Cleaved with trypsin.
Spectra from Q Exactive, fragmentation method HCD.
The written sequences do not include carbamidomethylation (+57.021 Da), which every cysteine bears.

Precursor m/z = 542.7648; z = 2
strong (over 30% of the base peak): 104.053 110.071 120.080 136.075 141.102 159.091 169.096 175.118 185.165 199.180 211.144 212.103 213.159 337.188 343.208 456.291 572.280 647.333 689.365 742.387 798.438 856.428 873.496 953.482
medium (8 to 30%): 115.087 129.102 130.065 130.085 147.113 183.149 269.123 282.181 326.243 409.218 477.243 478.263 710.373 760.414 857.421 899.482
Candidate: MPNGLYSFR
P(correct): 99%
Calculated mass: 1083.5172 Da
Error: -1.9 ppm
Share of listed intensity explained: 33%
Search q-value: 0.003
Neutral mass: 1083.515 Da
Residues whose order the peaks leave open: G4-L5, S7-F8
What each peak is: 104.053 = imm(M); 120.080 = imm(F); 136.075 = imm(Y); 175.118 = y1; 269.123 = int PNG; 409.218 = y3; 477.243 = y8^2; 572.280 = y4; 742.387 = y6; 856.428 = y7; 953.482 = y8